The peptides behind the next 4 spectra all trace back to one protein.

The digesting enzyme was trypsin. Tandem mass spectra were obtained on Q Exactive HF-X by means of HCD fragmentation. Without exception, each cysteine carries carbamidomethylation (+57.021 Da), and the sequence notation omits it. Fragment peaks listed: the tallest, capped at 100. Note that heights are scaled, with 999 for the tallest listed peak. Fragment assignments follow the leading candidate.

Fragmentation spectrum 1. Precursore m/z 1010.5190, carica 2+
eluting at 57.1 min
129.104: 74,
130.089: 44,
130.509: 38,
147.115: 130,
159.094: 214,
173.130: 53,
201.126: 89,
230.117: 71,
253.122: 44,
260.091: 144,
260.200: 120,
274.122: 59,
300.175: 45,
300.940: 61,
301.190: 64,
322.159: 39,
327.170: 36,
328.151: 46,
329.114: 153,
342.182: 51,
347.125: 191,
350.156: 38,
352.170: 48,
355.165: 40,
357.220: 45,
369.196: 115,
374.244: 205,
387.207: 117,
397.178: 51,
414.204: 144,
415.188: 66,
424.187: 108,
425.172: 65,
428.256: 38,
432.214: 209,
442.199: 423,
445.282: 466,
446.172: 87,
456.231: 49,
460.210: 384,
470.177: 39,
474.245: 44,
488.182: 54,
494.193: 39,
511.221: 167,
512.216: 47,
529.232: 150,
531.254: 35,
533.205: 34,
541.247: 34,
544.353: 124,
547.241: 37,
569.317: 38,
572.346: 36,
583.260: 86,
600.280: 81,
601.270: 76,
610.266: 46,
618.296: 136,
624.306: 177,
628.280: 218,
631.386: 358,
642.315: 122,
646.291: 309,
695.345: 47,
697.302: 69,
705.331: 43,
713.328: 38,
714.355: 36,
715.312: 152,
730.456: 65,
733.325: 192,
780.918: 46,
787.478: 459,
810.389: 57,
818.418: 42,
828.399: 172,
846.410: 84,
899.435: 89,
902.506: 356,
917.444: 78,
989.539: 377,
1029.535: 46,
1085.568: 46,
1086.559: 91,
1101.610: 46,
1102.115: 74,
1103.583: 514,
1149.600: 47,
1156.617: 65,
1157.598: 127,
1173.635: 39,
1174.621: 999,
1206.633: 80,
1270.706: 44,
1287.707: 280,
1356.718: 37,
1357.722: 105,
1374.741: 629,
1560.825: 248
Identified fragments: y1 (147.12); y2 (260.20); y3 (374.24); y4 (445.28); y5 (544.35); y6 (631.39); y7 (730.46); y8 (787.48); y9 (902.51); y10 (989.54); y11 (1103.58); y12 (1174.62); y13 (1287.71); y14 (1374.74); y15 (1560.83); y15(2+) (780.92); b3 (260.09); b4 (347.13); b5 (460.21); b6 (646.29); b7 (733.33); b8 (846.41); b9 (917.44); y1-H2O (129.10); y1-NH3 (130.09); y3-NH3 (357.22); y4-NH3 (428.26); y11-H2O (1085.57); y11-NH3 (1086.56); y12-H2O (1156.62); y12-NH3 (1157.60); y14-H2O (1356.72); y14-NH3 (1357.72); b4-H2O (329.11); b5-H2O (442.20); b6-H2O (628.28); b7-H2O (715.31); b8-H2O (828.40); b9-H2O (899.44); a5 (432.21); a6 (618.30); a7 (705.33); a8 (818.42); internal SL-CO (173.13); internal SL (201.13); internal WS (274.12); internal LW (300.18); internal SLW-H2O (369.20); internal SLW (387.21); immonium W (159.09)
Top candidate: SGDSLWSIANSN(+0.98)GVSVANLK
P(correct): 0.99

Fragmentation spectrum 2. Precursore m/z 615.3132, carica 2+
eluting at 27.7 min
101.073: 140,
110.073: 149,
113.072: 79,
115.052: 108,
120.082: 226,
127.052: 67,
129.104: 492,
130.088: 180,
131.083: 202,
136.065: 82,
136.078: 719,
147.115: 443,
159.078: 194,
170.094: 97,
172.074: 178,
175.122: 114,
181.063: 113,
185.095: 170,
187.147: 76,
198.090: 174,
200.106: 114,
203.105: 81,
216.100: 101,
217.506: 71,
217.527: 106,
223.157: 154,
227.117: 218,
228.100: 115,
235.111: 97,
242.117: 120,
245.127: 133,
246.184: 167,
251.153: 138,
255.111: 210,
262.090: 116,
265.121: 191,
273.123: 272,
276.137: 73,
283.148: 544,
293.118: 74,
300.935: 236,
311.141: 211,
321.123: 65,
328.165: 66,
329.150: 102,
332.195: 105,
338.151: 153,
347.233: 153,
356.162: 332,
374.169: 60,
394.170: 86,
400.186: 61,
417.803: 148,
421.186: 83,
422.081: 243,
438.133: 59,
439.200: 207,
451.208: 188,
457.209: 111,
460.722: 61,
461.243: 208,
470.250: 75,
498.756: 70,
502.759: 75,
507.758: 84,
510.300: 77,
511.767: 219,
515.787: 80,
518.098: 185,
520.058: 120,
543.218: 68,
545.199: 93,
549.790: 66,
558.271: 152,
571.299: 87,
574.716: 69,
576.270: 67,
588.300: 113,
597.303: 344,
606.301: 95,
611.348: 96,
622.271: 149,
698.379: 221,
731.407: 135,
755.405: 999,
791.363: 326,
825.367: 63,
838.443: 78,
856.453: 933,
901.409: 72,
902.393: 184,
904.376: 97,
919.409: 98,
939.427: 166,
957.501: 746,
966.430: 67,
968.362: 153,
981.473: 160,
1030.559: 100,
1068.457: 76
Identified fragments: y1 (147.12); y2 (246.18); y3 (347.23); y4 (510.30); y5 (611.35); y6 (698.38); y7 (755.41); y8 (856.45); y9 (957.50); b2 (115.05); b3 (172.07); b4 (273.12); b5 (374.17); y1-H2O (129.10); y1-NH3 (130.09); y8-H2O (838.44); y9-H2O(2+) (470.25); b4-H2O (255.11); b5-H2O (356.16); b6-H2O (457.21); b11-H2O (966.43); a4 (245.13); parent-H2O(2+) (606.30); internal GGT-H2O (198.09); internal GGT (216.10); immonium Y (136.08)
Top candidate: GGGTTTGSTYTVK
P(correct): 0.99

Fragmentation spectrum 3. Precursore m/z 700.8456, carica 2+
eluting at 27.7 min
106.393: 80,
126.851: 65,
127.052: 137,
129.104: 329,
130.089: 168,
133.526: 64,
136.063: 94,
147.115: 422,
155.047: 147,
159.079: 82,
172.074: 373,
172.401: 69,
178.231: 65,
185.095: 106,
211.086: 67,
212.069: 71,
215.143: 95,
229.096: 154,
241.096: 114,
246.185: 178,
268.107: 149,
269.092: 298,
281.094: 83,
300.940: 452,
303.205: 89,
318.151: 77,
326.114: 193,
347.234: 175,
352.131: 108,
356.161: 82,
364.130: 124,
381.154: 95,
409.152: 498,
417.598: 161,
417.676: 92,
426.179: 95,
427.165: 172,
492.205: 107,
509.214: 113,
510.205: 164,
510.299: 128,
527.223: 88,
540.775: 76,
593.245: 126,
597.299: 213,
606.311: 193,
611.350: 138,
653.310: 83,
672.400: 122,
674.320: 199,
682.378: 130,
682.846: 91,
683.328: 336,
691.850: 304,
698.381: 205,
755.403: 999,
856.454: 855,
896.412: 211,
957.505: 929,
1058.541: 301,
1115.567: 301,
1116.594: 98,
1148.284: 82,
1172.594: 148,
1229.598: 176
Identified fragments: y1 (147.12); y2 (246.19); y3 (347.23); y4 (510.30); y5 (611.35); y6 (698.38); y7 (755.40); y8 (856.45); y9 (957.51); y10 (1058.54); y11 (1115.57); y12 (1172.59); b2 (172.07); b3 (229.10); y1-H2O (129.10); y1-NH3 (130.09); y13-H2O(2+) (606.31); b2-NH3 (155.05); b3-H2O (211.09); b3-NH3 (212.07); b4-H2O (268.11); b4-NH3 (269.09); b5-NH3 (326.11); b6-H2O (426.18); b6-NH3 (427.17); b7-H2O (527.22); internal GT (159.08)
Top candidate: GNGGGTTTGSTYTVK
P(correct): 0.99

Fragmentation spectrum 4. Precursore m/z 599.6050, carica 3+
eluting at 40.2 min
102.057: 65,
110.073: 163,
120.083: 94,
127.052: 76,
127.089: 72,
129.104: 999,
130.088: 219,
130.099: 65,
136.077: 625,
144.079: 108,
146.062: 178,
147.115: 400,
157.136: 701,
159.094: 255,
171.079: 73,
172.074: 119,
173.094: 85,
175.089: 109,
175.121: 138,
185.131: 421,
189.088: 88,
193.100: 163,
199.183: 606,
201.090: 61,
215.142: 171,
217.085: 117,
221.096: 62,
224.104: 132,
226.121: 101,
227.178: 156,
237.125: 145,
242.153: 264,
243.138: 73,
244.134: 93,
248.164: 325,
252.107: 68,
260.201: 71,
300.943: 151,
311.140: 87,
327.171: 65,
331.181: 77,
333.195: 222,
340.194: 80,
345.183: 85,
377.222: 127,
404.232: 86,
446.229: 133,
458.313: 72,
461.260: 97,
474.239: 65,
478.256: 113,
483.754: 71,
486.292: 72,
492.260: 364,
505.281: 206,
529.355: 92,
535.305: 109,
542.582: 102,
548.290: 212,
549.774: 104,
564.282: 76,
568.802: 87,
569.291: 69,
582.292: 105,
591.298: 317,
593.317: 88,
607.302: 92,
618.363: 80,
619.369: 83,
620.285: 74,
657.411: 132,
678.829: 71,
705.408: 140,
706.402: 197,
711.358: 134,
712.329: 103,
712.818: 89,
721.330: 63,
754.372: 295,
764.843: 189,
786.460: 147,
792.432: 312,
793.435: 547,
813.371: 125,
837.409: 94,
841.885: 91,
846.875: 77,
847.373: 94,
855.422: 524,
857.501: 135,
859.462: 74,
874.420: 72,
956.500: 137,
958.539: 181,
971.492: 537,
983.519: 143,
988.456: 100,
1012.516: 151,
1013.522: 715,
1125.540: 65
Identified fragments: y1 (147.12); y2 (333.20); y3 (404.23); y4 (461.26); y5 (548.29); y6 (711.36); y7 (874.42); y8 (988.46); y9 (1125.54); y10(2+) (620.29); y11(2+) (721.33); y12(2+) (764.84); y13(2+) (813.37); y13(3+) (542.58); y14(2+) (841.89); b2 (172.07); y1-H2O (129.10); y1-NH3 (130.09); y11-H2O(2+) (712.33); y11-NH3(2+) (712.82); a2 (144.08); immonium H (110.07); immonium Y (136.08); immonium W (159.09)
Top candidate: NGPSW(+15.99)NHNYYSGAWK
P(correct): 0.90

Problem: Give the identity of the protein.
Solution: Peptidoglycan hydrolase (RAK27_15350, A0AAW9KA68, Carnobacterium maltaromaticum).

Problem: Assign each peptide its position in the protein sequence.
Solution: NGPSWNHNYYSGAWK (265-279), GNGGGTTTGSTYTVK (481-495), GGGTTTGSTYTVK (483-495), SGDSLWSIANSNGVSVANLK (568-587).

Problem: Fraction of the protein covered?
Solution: Sequence coverage: 50/809 residues, 6%.